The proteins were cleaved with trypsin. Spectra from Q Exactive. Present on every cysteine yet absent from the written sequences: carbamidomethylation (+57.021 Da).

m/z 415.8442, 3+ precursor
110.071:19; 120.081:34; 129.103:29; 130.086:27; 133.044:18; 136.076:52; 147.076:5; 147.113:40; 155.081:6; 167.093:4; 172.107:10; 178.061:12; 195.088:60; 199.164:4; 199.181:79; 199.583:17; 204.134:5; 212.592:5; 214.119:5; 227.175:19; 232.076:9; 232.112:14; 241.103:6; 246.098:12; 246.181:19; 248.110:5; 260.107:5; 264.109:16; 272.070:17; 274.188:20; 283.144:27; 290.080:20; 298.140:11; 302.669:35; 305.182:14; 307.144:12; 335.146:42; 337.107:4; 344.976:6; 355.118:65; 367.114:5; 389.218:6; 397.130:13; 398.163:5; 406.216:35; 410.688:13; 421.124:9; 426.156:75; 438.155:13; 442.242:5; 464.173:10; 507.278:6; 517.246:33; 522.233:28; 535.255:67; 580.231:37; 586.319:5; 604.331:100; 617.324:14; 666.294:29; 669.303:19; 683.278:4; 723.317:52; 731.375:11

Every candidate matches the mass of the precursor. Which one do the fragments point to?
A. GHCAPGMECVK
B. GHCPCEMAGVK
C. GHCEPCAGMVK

(A)
Tally of matched b and y ions: 12 for A, 5 for B and 5 for C.

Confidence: 0.99
Fragment matches:
- Imm-H, 110.071
- y1-18, 129.103
- y1-17, 130.086
- Imm-C(cam), 133.044
- y1, 147.113
- internal PG, 155.081
- a2, 167.093
- b3(2+), 178.061
- b2, 195.088
- internal CA, 232.076
- internal CV-28, 232.112
- y2, 246.181
- internal CV, 260.107
- internal EC-18, 272.070
- internal EC, 290.080
- b3-18, 337.107
- b3, 355.118
- a4, 398.163
- y3, 406.216
- y7(2+), 410.688
- internal MEC, 421.124
- b4, 426.156
- y4-18, 517.246
- y4, 535.255
- b6, 580.231
- y5, 666.294
- y6, 723.317